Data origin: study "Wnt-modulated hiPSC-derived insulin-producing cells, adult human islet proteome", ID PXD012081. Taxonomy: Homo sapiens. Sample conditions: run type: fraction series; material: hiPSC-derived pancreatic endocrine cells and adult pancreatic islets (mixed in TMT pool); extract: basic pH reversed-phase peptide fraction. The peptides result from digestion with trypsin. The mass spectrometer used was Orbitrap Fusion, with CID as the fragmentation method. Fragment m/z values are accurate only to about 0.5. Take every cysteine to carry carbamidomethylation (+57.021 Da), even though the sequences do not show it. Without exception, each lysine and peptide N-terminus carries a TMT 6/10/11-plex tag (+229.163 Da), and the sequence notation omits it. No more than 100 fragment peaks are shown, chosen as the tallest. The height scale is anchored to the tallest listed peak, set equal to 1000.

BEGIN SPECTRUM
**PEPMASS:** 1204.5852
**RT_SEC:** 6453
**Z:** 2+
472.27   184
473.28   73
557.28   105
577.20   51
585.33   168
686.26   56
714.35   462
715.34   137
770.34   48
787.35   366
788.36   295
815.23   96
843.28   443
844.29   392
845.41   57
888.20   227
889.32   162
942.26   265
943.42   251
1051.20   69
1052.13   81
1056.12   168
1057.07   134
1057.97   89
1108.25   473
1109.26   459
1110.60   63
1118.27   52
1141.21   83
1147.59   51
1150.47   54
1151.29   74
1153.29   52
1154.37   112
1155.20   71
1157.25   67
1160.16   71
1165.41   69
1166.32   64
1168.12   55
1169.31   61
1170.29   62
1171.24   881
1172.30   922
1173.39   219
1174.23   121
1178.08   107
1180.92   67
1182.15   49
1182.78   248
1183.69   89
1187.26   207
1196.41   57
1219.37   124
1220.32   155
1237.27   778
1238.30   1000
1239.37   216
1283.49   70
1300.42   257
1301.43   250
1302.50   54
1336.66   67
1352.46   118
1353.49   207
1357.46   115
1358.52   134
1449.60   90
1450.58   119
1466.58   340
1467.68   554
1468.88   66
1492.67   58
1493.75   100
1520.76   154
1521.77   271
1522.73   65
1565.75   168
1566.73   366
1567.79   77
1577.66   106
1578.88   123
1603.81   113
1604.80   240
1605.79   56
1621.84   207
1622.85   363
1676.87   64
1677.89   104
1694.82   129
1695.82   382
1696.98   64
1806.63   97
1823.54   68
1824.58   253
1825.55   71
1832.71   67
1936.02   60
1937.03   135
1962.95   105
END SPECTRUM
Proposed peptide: GANLEEVNDEGYTPLMEAAR, 0.99
Theoretical neutral mass: 2407.1528 Da
Intensity explained: 41%
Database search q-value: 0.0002
Organism: Homo sapiens
Measured neutral mass: 2407.156 Da
Matched peaks: {"472.27": "b3", "473.28": "b3+i", "557.28": "a4", "577.20": "y5", "585.33": "b4", "686.26": "a5", "714.35": "b5", "715.34": "b5+i", "787.35": "y7", "815.23": "a6", "843.28": "b6", "888.20": "y8", "889.32": "y8+i", "942.26": "b7", "1051.20": "y9", "1056.12": "b8", "1057.07": "b8+i", "1108.25": "y10", "1153.29": "b9-H2O", "1154.37": "b9-NH3", "1155.20": "b9-NH3+i", "1171.24": "b9", "1219.37": "y11-H2O", "1220.32": "y11-NH3", "1237.27": "y11", "1283.49": "b10-NH3", "1300.42": "b10", "1301.43": "b10+i", "1352.46": "y12", "1357.46": "b11", "1466.58": "y13", "1565.75": "y14", "1806.63": "y16-NH3", "1823.54": "y16", "1962.95": "b16"}